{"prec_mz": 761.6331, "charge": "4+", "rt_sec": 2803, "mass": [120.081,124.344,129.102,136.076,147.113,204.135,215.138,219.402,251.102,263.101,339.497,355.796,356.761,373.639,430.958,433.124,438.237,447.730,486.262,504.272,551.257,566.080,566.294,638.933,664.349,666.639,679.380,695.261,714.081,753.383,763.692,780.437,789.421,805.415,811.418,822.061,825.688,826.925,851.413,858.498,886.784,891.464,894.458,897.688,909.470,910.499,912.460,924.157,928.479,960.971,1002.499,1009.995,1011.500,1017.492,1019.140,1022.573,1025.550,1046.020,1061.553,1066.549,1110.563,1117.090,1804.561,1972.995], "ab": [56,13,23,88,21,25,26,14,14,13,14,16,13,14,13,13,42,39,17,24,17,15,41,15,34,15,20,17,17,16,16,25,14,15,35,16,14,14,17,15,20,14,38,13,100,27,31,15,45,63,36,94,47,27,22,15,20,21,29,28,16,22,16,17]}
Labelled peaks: 147.113 is y1 +K, 204.135 is y2 +G, 438.237 is y4 +SF, 566.294 is y5 +Q, 679.380 is y6 +L, 780.437 is y7 +T, 909.470 is y8 +E, 1022.573 is y9 +I, 928.479 is y16++, 1009.995 is y17++ +Y, 1066.549 is y18++ +L, 551.257 is b5, 664.349 is b6 +I, 811.418 is b7 +F, 912.460 is b8 +T, 1025.550 is b9 +L, 960.971 is b16++, 1011.500 is b17++ +T, 129.102 is y1-H2O, 891.464 is y8-H2O, 894.458 is b8-H2O, 447.730 is b8-H2O++, 504.272 is b9-H2O++, 1002.499 is b17-H2O++, 215.138 is a2, 120.081 is immonium F, 136.076 is immonium Y
Shortlist:
- [+42.0106]-LSHNGIFTLYSYRDPNTIETLQSFGK (99%)
Modifications: acetylation on the N-terminus
Precursor error: -1.8 ppm
Explained intensity: 63%
Cleavages seen: 15 of 25
Taxon: Homo sapiens
Precursor neutral mass: 3042.503 Da
Stretches of unproven order: L1-G5, S11-N16, S23-F24

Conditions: The material is from Homo sapiens. Digest: trypsin. Acquired with HCD fragmentation.